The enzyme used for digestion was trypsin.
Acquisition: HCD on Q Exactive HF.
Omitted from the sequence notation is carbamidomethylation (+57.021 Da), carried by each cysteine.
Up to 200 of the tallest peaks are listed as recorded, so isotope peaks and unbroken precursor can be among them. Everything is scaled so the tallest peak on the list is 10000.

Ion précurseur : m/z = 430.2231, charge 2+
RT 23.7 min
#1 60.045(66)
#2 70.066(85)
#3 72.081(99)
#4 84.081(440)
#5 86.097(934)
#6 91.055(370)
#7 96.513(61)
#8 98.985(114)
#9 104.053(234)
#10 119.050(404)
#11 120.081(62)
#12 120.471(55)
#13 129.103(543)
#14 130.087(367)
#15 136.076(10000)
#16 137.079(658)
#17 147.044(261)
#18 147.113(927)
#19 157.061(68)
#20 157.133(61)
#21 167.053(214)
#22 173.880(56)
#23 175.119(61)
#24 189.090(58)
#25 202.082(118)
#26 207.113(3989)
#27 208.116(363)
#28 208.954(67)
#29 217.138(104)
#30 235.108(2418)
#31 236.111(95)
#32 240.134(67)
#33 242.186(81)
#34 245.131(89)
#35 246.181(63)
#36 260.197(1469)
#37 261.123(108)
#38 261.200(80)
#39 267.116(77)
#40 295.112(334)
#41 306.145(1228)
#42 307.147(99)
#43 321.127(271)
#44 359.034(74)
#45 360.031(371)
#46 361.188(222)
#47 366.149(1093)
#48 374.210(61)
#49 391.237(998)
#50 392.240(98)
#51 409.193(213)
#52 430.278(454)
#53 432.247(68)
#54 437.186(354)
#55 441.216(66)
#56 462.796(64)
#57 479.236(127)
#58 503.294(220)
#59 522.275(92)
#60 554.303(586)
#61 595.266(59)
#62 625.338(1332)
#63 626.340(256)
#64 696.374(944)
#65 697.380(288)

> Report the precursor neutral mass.
The value is 858.432 Da, the product of (m/z − 1.00728) and 2.

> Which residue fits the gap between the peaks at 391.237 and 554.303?
A residue mass of 163.063, that of tyrosine (Y), matches the observed gap of 163.066.

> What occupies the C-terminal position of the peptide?
Lysine, i.e. K.

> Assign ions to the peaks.
147.11 is y1 | 260.20 is y2 | 391.24 is y3 | 554.30 is y4 | 625.34 is y5 | 696.37 is y6 | 235.11 is b2 | 306.15 is b3 | 129.10 is y1-H2O | 130.09 is y1-NH3 | 242.19 is y2-H2O | 374.21 is y3-NH3 | 207.11 is a2 | 217.14 is int ML-CO | 245.13 is int ML | 267.12 is int YM-CO | 295.11 is int YM | 366.15 is int AYM | 437.19 is int AAYM | 479.24 is int AYML | 84.08 is imm(K-NH3) | 86.10 is imm(L/I) | 104.05 is imm(M) | 136.08 is imm(Y) | 137.08 is imm(Y) M+1 | 208.12 is a2 M+1 | 236.11 is b2 M+1 | 261.20 is y2 M+1 | 307.15 is b3 M+1 | 392.24 is y3 M+1 | 626.34 is y5 M+1 | 697.38 is y6 M+1

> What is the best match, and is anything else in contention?
YAAYMLK
Probability correct: 99%

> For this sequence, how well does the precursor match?
Theory gives m/z 430.2228; the error is then +0.8 ppm.

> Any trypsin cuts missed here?
Count: 0.

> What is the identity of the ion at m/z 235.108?
Assignment for m/z 235.108: b2, i.e. the first 2 residues (YA), charge 1+.